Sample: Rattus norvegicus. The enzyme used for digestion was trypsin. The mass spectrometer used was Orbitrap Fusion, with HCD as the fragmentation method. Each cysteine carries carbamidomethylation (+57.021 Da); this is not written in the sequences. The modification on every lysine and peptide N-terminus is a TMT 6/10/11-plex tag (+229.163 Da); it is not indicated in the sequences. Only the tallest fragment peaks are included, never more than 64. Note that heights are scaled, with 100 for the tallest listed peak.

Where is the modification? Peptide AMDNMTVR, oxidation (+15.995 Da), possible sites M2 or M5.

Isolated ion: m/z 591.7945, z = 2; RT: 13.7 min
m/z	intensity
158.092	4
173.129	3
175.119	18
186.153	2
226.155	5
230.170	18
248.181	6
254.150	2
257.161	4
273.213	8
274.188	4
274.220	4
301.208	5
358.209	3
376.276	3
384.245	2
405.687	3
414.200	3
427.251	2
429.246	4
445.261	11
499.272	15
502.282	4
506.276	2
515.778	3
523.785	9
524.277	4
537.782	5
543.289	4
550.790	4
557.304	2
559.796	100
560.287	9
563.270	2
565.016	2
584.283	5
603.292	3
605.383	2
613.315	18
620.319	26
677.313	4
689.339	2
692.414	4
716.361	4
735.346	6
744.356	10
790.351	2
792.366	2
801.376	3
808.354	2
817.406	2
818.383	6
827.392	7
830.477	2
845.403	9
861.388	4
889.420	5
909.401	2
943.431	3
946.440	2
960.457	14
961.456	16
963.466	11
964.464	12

Localization to M2 is in line with y5 at 620.319, b4 at 677.313 and y6 at 735.346; localization to M5 is not. The modified residue is M2: AM[Oxidation]DNMTVR.

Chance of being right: 99%
Fragment matches:
- 158.092: y1-NH3
- 175.119: y1
- 230.170: cleaved tag
- 257.161: y2-NH3
- 273.213: a1
- 274.188: y2
- 301.208: b1
- 358.209: y3-NH3
- 384.245: b2-CH4SO
- 499.272: b3-CH4SO
- 506.276: y4
- 559.796: p-CH4SO²⁺
- 563.270: b3
- 603.292: y5-NH3
- 613.315: b4-CH4SO
- 620.319: y5
- 677.313: b4
- 735.346: y6
- 744.356: b5-CH4SO
- 808.354: b5
- 818.383: y7-CH4SO
- 845.403: b6-CH4SO
- 909.401: b6